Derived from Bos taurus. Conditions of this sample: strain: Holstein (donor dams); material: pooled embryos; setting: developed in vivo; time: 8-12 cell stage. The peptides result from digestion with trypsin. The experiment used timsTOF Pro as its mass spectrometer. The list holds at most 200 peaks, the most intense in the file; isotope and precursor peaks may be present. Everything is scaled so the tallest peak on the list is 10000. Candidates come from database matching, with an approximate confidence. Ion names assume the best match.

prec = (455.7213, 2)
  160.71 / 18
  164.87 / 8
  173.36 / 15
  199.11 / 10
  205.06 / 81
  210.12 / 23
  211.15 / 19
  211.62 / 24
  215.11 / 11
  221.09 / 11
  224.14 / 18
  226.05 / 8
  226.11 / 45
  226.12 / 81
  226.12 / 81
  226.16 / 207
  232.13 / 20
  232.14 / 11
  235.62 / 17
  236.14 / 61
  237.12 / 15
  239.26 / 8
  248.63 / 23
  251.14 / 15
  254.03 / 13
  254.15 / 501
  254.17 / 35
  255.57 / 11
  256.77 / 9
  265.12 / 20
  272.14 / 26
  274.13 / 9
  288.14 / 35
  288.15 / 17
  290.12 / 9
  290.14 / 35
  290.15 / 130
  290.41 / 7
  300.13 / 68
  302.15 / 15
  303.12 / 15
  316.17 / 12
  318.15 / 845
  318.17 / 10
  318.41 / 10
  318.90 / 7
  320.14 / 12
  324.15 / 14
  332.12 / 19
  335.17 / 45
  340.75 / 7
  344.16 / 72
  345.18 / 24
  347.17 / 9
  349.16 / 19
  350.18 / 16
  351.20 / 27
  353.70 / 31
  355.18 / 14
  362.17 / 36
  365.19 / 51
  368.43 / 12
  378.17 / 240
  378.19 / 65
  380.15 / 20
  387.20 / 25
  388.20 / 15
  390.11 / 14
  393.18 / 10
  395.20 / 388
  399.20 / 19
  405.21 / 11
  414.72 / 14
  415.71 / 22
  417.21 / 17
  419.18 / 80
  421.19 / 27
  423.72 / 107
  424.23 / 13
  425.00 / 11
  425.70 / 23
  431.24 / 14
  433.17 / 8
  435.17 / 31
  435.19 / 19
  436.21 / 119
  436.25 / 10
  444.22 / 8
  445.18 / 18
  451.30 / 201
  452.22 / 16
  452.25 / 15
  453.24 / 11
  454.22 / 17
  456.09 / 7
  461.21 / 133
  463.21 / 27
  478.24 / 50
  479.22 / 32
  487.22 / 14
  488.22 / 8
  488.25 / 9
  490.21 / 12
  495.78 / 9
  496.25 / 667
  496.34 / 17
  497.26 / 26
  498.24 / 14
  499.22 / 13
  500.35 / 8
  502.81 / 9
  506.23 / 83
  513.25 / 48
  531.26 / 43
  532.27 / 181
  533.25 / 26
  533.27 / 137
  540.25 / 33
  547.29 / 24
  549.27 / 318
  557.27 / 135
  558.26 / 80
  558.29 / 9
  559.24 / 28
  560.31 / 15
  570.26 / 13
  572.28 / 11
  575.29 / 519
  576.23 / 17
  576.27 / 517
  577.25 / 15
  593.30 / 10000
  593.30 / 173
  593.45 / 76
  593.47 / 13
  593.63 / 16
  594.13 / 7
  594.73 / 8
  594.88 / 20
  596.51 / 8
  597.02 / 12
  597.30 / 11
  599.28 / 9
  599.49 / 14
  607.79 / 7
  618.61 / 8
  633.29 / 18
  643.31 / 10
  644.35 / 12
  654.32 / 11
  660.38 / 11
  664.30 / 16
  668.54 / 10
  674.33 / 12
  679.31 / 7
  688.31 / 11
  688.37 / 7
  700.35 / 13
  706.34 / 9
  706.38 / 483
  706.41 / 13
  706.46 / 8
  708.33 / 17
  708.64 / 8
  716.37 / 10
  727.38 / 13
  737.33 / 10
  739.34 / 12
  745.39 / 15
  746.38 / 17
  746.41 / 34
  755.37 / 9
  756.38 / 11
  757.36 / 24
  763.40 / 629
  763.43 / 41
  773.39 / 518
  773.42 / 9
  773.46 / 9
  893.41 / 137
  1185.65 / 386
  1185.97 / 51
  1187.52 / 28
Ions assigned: [(232.14, "y2"), (395.20, "y3"), (496.25, "y4"), (248.63, "y4 2+"), (593.30, "y5"), (706.38, "y6"), (353.70, "y6 2+"), (763.40, "y7"), (205.06, "b2"), (318.15, "b3"), (679.31, "b6"), (215.11, "y2-NH3"), (378.17, "y3-NH3"), (478.24, "y4-H2O"), (479.22, "y4-NH3"), (575.29, "y5-H2O"), (576.27, "y5-NH3"), (288.14, "y5-H2O 2+"), (688.37, "y6-H2O"), (345.18, "y6-NH3 2+"), (745.39, "y7-H2O"), (746.38, "y7-NH3"), (254.15, "b3-CH4SO"), (300.13, "b3-H2O"), (452.25, "b5-CH4SO"), (498.24, "b5-H2O"), (290.15, "a3"), (423.72, "p-CH4SO 2+"), (344.16, "int(PTY-H2O)"), (362.17, "int(PTY)")]
Best match: M[Oxidation]GLPTYGR (almost certain)
Modified residues: oxidation on M1
Chemical formula: C39H63N11O12S
Cleavages seen: 6 of 7